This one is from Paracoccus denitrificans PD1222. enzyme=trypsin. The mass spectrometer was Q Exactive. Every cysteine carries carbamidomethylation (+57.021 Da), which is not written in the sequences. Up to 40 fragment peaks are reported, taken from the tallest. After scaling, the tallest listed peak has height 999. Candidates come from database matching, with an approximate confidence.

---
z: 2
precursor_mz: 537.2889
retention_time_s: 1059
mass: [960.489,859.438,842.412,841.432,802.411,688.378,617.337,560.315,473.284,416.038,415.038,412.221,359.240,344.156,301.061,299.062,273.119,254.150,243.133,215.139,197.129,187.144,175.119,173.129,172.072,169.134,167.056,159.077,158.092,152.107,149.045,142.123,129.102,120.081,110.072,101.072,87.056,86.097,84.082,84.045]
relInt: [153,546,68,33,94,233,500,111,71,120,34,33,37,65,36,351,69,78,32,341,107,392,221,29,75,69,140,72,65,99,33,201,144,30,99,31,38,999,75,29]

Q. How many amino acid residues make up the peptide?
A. The peptide has 11 residues.

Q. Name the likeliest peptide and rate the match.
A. LTGNAGSNALR, 0.99

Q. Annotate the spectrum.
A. 86.10: immonium L/I; 87.06: immonium N; 158.09: y(1)-NH3+; 159.08: TG internal; 172.07: GN internal; 175.12: y(1)+; 187.14: a(2)+; 197.13: b(2)-H2O+; 215.14: b(2)+; 254.15: b(3)-H2O+; 273.12: TGN internal; 344.16: TGNA internal; 359.24: y(3)+; 473.28: y(4)+; 560.32: y(5)+; 617.34: y(6)+; 688.38: y(7)+; 802.41: y(8)+; 841.43: y(9)-H2O+; 842.41: y(9)-NH3+; 859.44: y(9)+; 960.49: y(10)+

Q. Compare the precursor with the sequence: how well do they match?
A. The calculated value is m/z 537.2885, and the resulting error is +0.7 ppm.

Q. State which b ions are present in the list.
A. b2.